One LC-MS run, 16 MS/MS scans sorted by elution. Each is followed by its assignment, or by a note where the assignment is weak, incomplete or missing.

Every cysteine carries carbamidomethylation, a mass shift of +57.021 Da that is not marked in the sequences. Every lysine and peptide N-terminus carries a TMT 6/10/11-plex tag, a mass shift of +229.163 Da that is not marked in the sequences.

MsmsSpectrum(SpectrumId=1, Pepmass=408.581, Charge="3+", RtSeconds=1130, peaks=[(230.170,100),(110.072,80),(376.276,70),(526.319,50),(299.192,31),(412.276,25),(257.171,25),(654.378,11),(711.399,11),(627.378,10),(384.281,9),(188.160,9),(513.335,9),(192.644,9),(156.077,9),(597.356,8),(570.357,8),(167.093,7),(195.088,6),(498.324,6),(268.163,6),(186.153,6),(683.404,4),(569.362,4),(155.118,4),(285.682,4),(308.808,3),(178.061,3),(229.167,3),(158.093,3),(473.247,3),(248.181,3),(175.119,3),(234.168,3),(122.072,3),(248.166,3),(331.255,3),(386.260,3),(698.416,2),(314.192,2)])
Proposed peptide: S(-18.01)INAGGHK
Reliability: 0.90
Could also be: none close
PTMs: dehydration on S1 | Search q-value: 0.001 | Neutral mass: 1222.721 Da | Residues the ladder does not order: none
Assignments:
Imm-H: 110.072
internal GH-28: 167.093
internal GH: 195.088
cleaved tag: 230.170
y2^2: 257.171
y3^2: 285.682
b1: 299.192
y4^2: 314.192
y1: 376.276
a2: 384.281
b2: 412.276
a3: 498.324
y2: 513.335
b3: 526.319
a4: 569.362
y3: 570.357
b4: 597.356
y4: 627.378
b5: 654.378
a6: 683.404
y5: 698.416
b6: 711.399

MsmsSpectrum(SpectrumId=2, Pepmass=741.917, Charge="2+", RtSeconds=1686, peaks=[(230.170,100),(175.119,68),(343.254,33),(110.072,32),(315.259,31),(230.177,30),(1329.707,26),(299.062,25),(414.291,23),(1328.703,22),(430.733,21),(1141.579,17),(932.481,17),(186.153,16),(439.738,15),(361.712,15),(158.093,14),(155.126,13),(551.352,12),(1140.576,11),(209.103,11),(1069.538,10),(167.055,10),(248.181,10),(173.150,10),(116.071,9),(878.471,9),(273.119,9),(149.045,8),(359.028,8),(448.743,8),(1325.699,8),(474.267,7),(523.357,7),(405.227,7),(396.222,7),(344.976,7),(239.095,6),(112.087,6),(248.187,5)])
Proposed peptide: IAHGNSSIIADR
Reliability: 0.99
Could also be: none close
PTMs: only the fixed ones | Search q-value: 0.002 | Neutral mass: 1481.819 Da | Cleavage: one end was not made by the enzyme | Residues the ladder does not order: G4-S6, I9-D11
Assignments:
Imm-H: 110.072
Imm-R-17: 112.087
y1-17: 158.093
y1: 175.119
internal AH: 209.103
cleaved tag: 230.170
y2-17: 273.119
a1: 315.259
b1: 343.254
b6-18^2: 396.222
b6^2: 405.227
b2: 414.291
b7-18^2: 439.738
b7^2: 448.743
y4: 474.267
a3: 523.357
b3: 551.352
b7-18: 878.471
y9: 932.481
y10: 1069.538
y11: 1140.576

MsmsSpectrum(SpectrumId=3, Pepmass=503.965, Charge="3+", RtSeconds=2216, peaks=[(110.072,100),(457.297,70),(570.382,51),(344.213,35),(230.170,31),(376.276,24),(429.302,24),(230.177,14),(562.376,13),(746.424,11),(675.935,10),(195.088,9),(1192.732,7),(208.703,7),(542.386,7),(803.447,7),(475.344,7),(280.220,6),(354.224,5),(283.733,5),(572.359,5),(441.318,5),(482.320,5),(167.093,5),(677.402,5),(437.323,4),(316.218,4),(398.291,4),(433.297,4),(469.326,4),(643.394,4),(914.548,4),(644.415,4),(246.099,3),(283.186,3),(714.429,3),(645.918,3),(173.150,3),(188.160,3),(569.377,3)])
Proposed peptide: NIIHGS(-18.01)DSVK
Reliability: 0.90
Could also be: none close
PTMs: dehydration on S6 | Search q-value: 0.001 | Neutral mass: 1508.873 Da | Residues the ladder does not order: none
Assignments:
Imm-H: 110.072
internal HG-28: 167.093
internal HG: 195.088
cleaved tag: 230.170
a1: 316.218
b1: 344.213
b4^2: 354.224
y1: 376.276
a2: 429.302
b2: 457.297
y2: 475.344
a3: 542.386
y3: 562.376
b3: 570.382
y4: 677.402
y5: 746.424
y6: 803.447

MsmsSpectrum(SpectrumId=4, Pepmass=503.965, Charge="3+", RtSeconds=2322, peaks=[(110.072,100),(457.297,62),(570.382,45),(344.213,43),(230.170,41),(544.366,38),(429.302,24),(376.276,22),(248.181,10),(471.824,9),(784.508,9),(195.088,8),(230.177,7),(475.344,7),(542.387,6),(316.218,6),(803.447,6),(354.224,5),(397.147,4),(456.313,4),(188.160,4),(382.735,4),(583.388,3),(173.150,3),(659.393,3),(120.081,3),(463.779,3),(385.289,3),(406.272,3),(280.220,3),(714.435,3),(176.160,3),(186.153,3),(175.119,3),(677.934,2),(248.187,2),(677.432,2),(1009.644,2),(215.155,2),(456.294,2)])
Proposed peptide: NIIHGSDS(-18.01)VK
Reliability: 0.90
Could also be: none close
PTMs: dehydration on S8 | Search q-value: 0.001 | Neutral mass: 1508.873 Da | Residues the ladder does not order: none
Assignments:
Imm-H: 110.072
internal HG: 195.088
cleaved tag: 230.170
a1: 316.218
b1: 344.213
b4^2: 354.224
y1: 376.276
b5^2: 382.735
internal HGSD: 397.147
a2: 429.302
b2: 457.297
y2: 475.344
a3: 542.387
y3: 544.366
b3: 570.382
y4: 659.393
y6: 803.447

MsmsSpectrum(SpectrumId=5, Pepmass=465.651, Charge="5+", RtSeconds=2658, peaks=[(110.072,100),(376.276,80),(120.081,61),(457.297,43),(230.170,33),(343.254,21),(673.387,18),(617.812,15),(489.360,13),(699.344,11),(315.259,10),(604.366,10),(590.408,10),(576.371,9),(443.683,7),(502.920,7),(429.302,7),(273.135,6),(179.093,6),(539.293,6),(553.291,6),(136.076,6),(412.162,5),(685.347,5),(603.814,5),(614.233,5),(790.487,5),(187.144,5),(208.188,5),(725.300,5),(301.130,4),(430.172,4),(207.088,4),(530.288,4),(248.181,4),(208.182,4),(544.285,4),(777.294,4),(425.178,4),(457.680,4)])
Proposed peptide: LNFS(-18.01)HGTHEYHAETIK
Reliability: 0.75
Could also be: LNFSHGT(-18.01)HEYHAETIK 0.10; anything else 0.15
Localization is not certain.
Neutral mass: 2323.219 Da
Assignments (first sequence):
Imm-H: 110.072
Imm-F: 120.081
Imm-Y: 136.076
internal S(-18.01)H-28: 179.093
internal S(-18.01)H: 207.088
cleaved tag: 230.170
internal YH-28: 273.135
internal YH: 301.130
a1: 315.259
b1: 343.254
y1: 376.276
internal HEY-18: 412.162
internal GTHE: 425.178
a2: 429.302
internal HEY: 430.172
b2: 457.297
y2: 489.360
b8-18^2: 544.285
b8^2: 553.291
a3: 576.371
y3: 590.408
b3: 604.366
b9^2: 617.812
b4: 673.387
b10^2: 699.344
y5: 790.487

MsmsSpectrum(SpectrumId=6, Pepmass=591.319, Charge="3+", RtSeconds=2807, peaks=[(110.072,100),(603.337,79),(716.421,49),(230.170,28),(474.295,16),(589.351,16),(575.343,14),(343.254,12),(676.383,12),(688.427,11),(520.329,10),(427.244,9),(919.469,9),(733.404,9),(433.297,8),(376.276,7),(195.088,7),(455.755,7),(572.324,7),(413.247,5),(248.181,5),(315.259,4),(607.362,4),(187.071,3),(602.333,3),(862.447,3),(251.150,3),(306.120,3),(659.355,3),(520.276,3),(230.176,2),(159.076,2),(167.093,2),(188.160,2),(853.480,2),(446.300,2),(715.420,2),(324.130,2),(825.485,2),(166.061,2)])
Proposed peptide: LMELHGEGSS(-18.01)SGK
Reliability: 0.50
Could also be: LMELHGEGS(-18.01)SSGK 0.35
Localization is not certain.
Neutral mass: 1770.935 Da
Assignments (first sequence):
Imm-H: 110.072
internal GE-28: 159.076
internal HG-28: 167.093
internal GE: 187.071
internal HG: 195.088
cleaved tag: 230.170
internal LH: 251.150
internal HGE-18: 306.120
a1: 315.259
internal HGE: 324.130
b1: 343.254
y1: 376.276
b5^2: 427.244
y2: 433.297
a2: 446.300
b6^2: 455.755
b2: 474.295
b7^2: 520.276
y3: 520.329
y4-17: 572.324
a3: 575.343
y4: 589.351
b3: 603.337
y5-17: 659.355
y5: 676.383
a4: 688.427
b4: 716.421
y6: 733.404
a5: 825.485
b5: 853.480
y7: 862.447
y8: 919.469

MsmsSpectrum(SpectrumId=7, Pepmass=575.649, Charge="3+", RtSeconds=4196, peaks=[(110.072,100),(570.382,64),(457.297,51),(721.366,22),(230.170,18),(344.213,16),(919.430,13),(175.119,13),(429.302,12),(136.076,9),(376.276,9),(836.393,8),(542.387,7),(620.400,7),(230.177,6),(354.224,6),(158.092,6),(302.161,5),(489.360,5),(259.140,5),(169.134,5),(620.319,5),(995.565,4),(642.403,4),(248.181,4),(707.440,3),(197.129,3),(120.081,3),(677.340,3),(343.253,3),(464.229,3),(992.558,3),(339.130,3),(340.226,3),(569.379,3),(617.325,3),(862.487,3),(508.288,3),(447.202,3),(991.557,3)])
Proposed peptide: NLLHVT(-18.01)DTGVGMTR
Reliability: 0.90
Could also be: none close
PTMs: dehydration on T6 | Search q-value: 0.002 | Neutral mass: 1723.925 Da | Residues the ladder does not order: G9-V10, G11-T13
Assignments:
Imm-H: 110.072
y1-17: 158.092
y1: 175.119
cleaved tag: 230.170
y2-17: 259.140
b1: 344.213
b4^2: 354.224
a2: 429.302
y4-17: 447.202
b2: 457.297
y4: 464.229
a3: 542.387
b3: 570.382
y6: 620.319
b4: 707.440
y7: 721.366
y8: 836.393
y9: 919.430

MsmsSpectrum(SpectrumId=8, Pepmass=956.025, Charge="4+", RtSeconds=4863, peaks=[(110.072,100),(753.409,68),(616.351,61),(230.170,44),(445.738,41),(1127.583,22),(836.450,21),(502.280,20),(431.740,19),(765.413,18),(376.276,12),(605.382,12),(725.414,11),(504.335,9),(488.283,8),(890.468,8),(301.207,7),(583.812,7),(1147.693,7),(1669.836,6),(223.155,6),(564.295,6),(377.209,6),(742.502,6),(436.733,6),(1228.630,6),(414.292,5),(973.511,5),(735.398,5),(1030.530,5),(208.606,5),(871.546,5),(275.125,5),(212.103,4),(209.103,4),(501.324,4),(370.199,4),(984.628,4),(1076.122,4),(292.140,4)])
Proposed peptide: ALSDHHIYLEGTLLKPNMVTPGHACTQK with an M+2 precursor
Reliability: 0.99
Could also be: none close
PTMs: only the fixed ones | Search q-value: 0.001 | Neutral mass: 3820.071 Da (M+2 peak) | Residues the ladder does not order: L9-K15, P16-V19
Assignments:
Imm-H: 110.072
internal HA: 209.103
internal PN: 212.103
cleaved tag: 230.170
internal HH: 275.125
internal PGH: 292.140
b1: 301.207
y1: 376.276
b5^2: 377.209
b2: 414.292
b6-18^2: 436.733
b6^2: 445.738
b3: 501.324
b7^2: 502.280
y2: 504.335
y8^2: 564.295
b8^2: 583.812
y3: 605.382
b4: 616.351
a5: 725.414
b5-18: 735.398
b5: 753.409
y4: 765.413
y5: 836.450
b6: 890.468
y6: 973.511
y7: 1030.530
y8: 1127.583
y9: 1228.630
y13: 1669.836

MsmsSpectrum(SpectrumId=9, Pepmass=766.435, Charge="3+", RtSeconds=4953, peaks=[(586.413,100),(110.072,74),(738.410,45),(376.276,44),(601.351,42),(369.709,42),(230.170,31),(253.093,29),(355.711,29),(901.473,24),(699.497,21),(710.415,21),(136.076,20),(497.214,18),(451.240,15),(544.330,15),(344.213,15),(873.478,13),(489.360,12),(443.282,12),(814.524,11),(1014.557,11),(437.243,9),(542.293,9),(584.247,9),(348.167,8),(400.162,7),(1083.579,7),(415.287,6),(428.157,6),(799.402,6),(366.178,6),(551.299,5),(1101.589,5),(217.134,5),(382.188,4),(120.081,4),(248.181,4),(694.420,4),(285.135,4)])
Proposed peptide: NVTGHYISPFHDIPLK with an M+1 precursor
Reliability: 0.99
Could also be: none close
PTMs: only the fixed ones | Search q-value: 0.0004 | Neutral mass: 2296.283 Da (M+1 peak) | Residues the ladder does not order: P9-H11
Assignments:
Imm-H: 110.072
Imm-F: 120.081
Imm-Y: 136.076
cleaved tag: 230.170
internal HD: 253.093
internal FH: 285.135
b1: 344.213
internal HDI: 366.178
b5^2: 369.709
y1: 376.276
internal PFH: 382.188
internal FHD: 400.162
a2: 415.287
b2: 443.282
b6^2: 451.240
y2: 489.360
internal PFHD: 497.214
b8-18^2: 542.293
b3: 544.330
b8^2: 551.299
y3: 586.413
b4: 601.351
y4: 699.497
a5: 710.415
b5: 738.410
b12^2: 799.402
y5: 814.524
a6: 873.478
b6: 901.473
b7: 1014.557
b8-18: 1083.579
b8: 1101.589

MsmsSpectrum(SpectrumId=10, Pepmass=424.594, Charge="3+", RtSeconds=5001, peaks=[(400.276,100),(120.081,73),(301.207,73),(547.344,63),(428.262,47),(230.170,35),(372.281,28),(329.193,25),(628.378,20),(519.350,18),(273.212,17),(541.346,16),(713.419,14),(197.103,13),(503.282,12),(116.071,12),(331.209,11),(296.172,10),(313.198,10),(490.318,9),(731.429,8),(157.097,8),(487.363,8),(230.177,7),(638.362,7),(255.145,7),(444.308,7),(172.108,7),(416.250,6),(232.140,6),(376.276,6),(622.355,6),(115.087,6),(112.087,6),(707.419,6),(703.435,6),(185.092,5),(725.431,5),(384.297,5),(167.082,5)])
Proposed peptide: AVFPSIVGRP
Reliability: 0.99
Could also be: none close
PTMs: only the fixed ones | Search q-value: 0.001 | Neutral mass: 1270.760 Da | Cleavage: one end was not made by the enzyme | Residues the ladder does not order: G8-R9
Assignments:
Imm-R-17: 112.087
y1: 116.071
Imm-F: 120.081
internal VG: 157.097
internal PS-18: 167.082
internal PS: 185.092
cleaved tag: 230.170
y2-17: 255.145
a1: 273.212
b1: 301.207
internal VGR: 313.198
y3: 329.193
a2: 372.281
b2: 400.276
y4: 428.262
a3: 519.350
y5: 541.346
b3: 547.344
y6: 628.378
a5: 703.435
y7-18: 707.419
b5-18: 713.419
y7: 725.431
b5: 731.429

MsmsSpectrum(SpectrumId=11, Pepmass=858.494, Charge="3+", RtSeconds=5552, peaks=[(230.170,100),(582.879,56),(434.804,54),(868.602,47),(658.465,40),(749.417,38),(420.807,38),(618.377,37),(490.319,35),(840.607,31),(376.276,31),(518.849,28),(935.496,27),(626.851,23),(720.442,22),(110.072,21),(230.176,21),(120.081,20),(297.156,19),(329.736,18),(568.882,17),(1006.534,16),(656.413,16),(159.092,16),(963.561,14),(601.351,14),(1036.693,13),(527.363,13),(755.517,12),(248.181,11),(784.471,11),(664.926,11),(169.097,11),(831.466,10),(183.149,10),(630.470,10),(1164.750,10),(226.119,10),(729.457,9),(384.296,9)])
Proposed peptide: AKPIPAQFQQAWMQNK
Reliability: 0.99
Could also be: none close
PTMs: only the fixed ones | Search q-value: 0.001 | Neutral mass: 2572.460 Da | Cleavage: one end was not made by the enzyme | Residues the ladder does not order: A1-K2, P5-A6
Assignments:
Imm-F: 120.081
Imm-W: 159.092
internal PA: 169.097
cleaved tag: 230.170
internal PAQ: 297.156
b2^2: 329.736
y1: 376.276
b4^2: 434.804
y2: 490.319
b6^2: 518.849
b7^2: 582.879
y3-17: 601.351
y3: 618.377
a2: 630.470
b8^2: 656.413
b2: 658.465
b9^2: 720.442
y4: 749.417
b3: 755.517
b10^2: 784.471
a4: 840.607
b4: 868.602
y5: 935.496
y6: 1006.534
b6: 1036.693
b7: 1164.750

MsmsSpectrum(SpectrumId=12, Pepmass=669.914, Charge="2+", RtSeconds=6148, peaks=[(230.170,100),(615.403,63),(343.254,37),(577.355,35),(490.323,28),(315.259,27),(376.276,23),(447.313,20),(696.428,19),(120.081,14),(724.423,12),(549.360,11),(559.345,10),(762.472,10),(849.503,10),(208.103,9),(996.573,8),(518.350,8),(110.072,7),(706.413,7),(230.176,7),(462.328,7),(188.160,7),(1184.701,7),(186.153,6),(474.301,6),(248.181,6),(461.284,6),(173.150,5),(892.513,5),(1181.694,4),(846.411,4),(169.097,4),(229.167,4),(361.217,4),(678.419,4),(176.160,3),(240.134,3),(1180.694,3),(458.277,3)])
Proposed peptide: LFSFPAAK
Reliability: 0.99
Could also be: none close
PTMs: only the fixed ones | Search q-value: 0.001 | Neutral mass: 1337.813 Da | Residues the ladder does not order: none
Assignments:
Imm-F: 120.081
internal PA: 169.097
cleaved tag: 230.170
internal PAA: 240.134
a1: 315.259
b1: 343.254
y1: 376.276
y2: 447.313
a2: 462.328
b2: 490.323
y3: 518.350
a3: 549.360
b3-18: 559.345
b3: 577.355
y4: 615.403
a4: 696.428
b4-18: 706.413
b4: 724.423
y5: 762.472
y6: 849.503
b6: 892.513
y7: 996.573

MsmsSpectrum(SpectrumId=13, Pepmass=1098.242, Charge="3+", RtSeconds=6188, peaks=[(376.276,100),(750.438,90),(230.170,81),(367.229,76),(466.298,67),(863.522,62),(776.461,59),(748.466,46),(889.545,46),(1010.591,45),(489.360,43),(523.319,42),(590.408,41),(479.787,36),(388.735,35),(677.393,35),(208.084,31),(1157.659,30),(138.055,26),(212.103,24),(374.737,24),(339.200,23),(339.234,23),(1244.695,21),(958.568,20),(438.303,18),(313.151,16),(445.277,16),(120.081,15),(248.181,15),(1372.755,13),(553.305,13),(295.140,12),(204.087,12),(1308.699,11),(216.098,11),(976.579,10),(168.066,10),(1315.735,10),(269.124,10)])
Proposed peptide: HVGPGVLSM(+15.99)ANAGPNTNGSQFFICTIK with an M+1 precursor
Reliability: 0.98
Could also be: none close
PTMs: oxidation on M9 | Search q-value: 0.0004 | Neutral mass: 3291.704 Da (M+1 peak) | Residues the ladder does not order: P4-G5, M9-N11, A12-G18, S19-Q20
Assignments:
Imm-F: 120.081
internal PN: 212.103
internal NT: 216.098
cleaved tag: 230.170
internal GPN: 269.124
internal PNT-18: 295.140
internal PNT: 313.151
b5^2: 339.200
a1: 339.234
b1: 367.229
y1: 376.276
b6^2: 388.735
a2: 438.303
b7^2: 445.277
b2: 466.298
b8-18^2: 479.787
y2: 489.360
b3: 523.319
b9-18^2: 553.305
y3: 590.408
b5: 677.393
a6: 748.466
y4: 750.438
b6: 776.461
y5: 863.522
b7: 889.545
b8-18: 958.568
b8: 976.579
y6: 1010.591
y7: 1157.659
b11-64: 1244.695
b11: 1308.699
b12-64: 1315.735
y9: 1372.755

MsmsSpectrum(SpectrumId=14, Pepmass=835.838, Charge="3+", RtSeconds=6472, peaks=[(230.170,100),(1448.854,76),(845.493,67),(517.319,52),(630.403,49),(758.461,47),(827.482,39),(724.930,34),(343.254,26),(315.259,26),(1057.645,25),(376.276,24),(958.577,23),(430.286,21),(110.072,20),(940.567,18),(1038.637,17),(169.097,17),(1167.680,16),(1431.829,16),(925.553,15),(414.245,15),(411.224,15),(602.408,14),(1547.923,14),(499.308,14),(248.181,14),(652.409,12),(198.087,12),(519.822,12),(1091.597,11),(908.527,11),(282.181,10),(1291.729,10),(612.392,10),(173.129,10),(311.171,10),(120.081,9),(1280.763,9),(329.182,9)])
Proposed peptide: ISSIQSIVPALEIANAHRK
Reliability: 0.99
Could also be: none close
PTMs: only the fixed ones | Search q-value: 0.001 | Neutral mass: 2504.492 Da | Residues the ladder does not order: P9-A10, A14-R18
Assignments:
Imm-H: 110.072
internal PA: 169.097
cleaved tag: 230.170
internal PAL: 282.181
internal SIQ-18: 311.171
a1: 315.259
internal SIQ: 329.182
b1: 343.254
y1: 376.276
internal PALE: 411.224
b2: 430.286
b3-18: 499.308
b3: 517.319
y7^2: 519.822
a4: 602.408
b4-18: 612.392
b4: 630.403
y3-17: 652.409
y11^2: 724.930
b5: 758.461
b6-18: 827.482
b6: 845.493
y6-17: 908.527
y6: 925.553
b7-18: 940.567
b7: 958.577
y7: 1038.637
b8: 1057.645
y8: 1167.680
y9: 1280.763
y11-17: 1431.829
y11: 1448.854
y12: 1547.923

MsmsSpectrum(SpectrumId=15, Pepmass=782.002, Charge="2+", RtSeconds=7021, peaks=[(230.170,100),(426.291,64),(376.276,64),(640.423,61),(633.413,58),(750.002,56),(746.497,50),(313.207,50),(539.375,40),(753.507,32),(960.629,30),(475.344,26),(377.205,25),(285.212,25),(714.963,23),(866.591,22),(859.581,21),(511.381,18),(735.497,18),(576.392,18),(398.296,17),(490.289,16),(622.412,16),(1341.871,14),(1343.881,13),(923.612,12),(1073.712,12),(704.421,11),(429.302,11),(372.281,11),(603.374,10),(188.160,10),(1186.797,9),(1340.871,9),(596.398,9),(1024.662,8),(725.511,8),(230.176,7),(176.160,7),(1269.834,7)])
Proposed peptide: M(+15.99)LITILGTVK
Reliability: 0.99
Could also be: none close
PTMs: oxidation on M1 | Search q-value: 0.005 | Neutral mass: 1561.989 Da | Residues the ladder does not order: none
Assignments:
cleaved tag: 230.170
y1: 376.276
b1: 377.205
b2-64: 426.291
y2: 475.344
b2: 490.289
b3-64: 539.375
y3: 576.392
b3: 603.374
y4: 633.413
b4-64: 640.423
b4: 704.421
y5: 746.497
precursor-64^2: 750.002
b5-64: 753.507
y6: 859.581
b6-64: 866.591
b7-64: 923.612
y7: 960.629
b8-64: 1024.662
y8: 1073.712
y9: 1186.797

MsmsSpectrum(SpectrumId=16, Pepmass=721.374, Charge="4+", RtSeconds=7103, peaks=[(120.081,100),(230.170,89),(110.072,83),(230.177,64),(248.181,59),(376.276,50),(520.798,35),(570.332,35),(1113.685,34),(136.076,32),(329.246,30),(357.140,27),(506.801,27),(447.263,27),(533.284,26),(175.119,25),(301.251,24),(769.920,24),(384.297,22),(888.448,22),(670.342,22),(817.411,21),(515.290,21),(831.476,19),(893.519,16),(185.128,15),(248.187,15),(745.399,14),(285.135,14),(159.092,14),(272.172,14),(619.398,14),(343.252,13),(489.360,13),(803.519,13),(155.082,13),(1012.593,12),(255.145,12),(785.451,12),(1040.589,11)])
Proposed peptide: RFFVNFVVGQDPGSDVAFHFNPR with an M+1 precursor
Reliability: 0.90
Could also be: none close
PTMs: only the fixed ones | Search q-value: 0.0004 | Neutral mass: 2881.467 Da (M+1 peak) | Residues the ladder does not order: R1-N5, V8-D11, P12-V16, F20-N21
Assignments:
Imm-H: 110.072
Imm-F: 120.081
internal PG: 155.082
y1: 175.119
cleaved tag: 230.170
y2-17: 255.145
y2: 272.172
internal FH: 285.135
internal DPGS: 357.140
b5^2: 447.263
b6^2: 520.798
y4: 533.284
b7^2: 570.332
y5: 670.342
b11^2: 769.920
y6: 817.411
y7: 888.448
b5: 893.519
a6: 1012.593
b6: 1040.589

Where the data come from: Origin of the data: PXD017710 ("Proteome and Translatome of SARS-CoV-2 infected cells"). Species sampled: Homo sapiens. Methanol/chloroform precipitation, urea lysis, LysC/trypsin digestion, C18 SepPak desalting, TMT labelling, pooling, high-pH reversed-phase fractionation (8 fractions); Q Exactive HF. The sample: run type: fraction series; material: cells; fraction: 8. The protein sample was treated with trypsin for digestion. Fragmentation by HCD; spectra measured on Q Exactive HF.